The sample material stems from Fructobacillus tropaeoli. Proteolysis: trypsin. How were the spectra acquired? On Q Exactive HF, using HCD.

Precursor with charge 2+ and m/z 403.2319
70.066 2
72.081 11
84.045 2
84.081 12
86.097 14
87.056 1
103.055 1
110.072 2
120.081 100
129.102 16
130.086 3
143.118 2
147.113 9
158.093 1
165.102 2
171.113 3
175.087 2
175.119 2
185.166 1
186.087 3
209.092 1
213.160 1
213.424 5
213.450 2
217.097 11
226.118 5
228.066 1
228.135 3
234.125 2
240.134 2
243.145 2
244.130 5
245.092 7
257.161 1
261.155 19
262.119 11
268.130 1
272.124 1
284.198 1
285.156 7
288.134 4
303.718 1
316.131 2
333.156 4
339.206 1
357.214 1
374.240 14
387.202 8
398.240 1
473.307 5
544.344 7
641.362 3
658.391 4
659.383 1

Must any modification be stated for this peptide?
The answer is no.

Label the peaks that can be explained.
  72.081 imm. V
  84.081 imm. K-NH3
  86.097 imm. L/I
  87.056 imm. N
  120.081 imm. F
  129.102 y1-H2O
  130.086 y1-NH3
  143.118 internal AV-CO
  147.113 y1
  158.093 internal NA-CO
  171.113 internal AV
  185.166 internal VI-CO
  186.087 internal NA
  213.160 internal VI
  228.135 internal IN
  234.125 a2
  243.145 y2-H2O
  244.130 y2-NH3
  245.092 b2-NH3
  261.155 y2
  262.119 b2
  284.198 internal AVI
  285.156 internal NAV
  316.131 b3-NH3
  333.156 b3
  357.214 y3-NH3
  374.240 y3
  398.240 internal NAVI
  473.307 y4
  544.344 y5
  641.362 y6-NH3
  658.391 y6

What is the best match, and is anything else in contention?
FNAVINK, secure, 99%

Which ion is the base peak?
The peak at m/z 120.081 is the ion imm. F, which here means the immonium ion of phenylalanine.

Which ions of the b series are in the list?
b2 and b3.

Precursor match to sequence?
Calculation gives m/z 403.2320, hence an error of -0.2 ppm.

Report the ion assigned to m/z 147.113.
What appears at m/z 147.113 is y1, namely the last residue (K), charge 1+.